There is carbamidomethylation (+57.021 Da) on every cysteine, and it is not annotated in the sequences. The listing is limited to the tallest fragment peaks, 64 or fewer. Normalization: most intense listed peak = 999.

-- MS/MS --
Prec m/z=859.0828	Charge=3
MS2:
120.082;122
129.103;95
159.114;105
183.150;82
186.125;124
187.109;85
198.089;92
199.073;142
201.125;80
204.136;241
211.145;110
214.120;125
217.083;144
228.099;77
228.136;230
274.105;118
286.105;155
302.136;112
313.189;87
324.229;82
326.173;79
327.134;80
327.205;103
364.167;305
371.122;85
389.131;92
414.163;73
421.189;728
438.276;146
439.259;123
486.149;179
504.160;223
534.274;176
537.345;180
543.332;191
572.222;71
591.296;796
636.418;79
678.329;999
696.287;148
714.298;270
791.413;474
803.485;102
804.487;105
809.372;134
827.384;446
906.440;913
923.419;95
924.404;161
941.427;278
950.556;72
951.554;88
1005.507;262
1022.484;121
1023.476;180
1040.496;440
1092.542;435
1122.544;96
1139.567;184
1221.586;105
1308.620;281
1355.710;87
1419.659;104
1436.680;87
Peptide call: DGTDDPLLNVVQSESVDLSGLGCGK (confidence 98%)
Modified residues: only the fixed ones
Molecular formula: C106H175N29O43S
Explained intensity: 88%
Backbone bonds with an ion: 20 of 24
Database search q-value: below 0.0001
Observed mass: 2574.227 Da
Order not shown by the fragments: D1-T3, P6-L7, G24-K25
Assigned peaks: 129.103 is y1-18; 183.150 is PL-28 internal; 186.125 is y2-18; 187.109 is y2-17; 199.073 is TD-18 internal; 201.125 is LS internal; 204.136 is y2; 211.145 is PL internal; 214.120 is NV internal; 217.083 is TD internal; 228.136 is LN internal; 274.105 is b3; 302.136 is SVD internal; 313.189 is NVV internal; 324.229 is PLL internal; 326.173 is DPL internal; 327.205 is LNV internal; 364.167 is y3; 371.122 is b4-18; 389.131 is b4; 421.189 is y4; 438.276 is PLLN internal; 439.259 is DPLL internal; 486.149 is b5-18; 504.160 is b5; 534.274 is y5; 537.345 is PLLNV internal; 591.296 is y6; 678.329 is y7; 696.287 is b7-18; 714.298 is b7; 791.413 is y8; 809.372 is b8-18; 827.384 is b8; 906.440 is y9; 923.419 is b9-18; 924.404 is b9-17; 941.427 is b9; 1005.507 is y10; 1022.484 is b10-18; 1023.476 is b10-17; 1040.496 is b10; 1092.542 is y11; 1122.544 is b11-17; 1139.567 is b11; 1221.586 is y12; 1308.620 is y13; 1419.659 is y14-17; 1436.680 is y14

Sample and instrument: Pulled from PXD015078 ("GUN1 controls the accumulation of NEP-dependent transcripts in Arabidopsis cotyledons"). Sample: Arabidopsis thaliana. For digestion, trypsin was used. Note that the instrument was Q Exactive.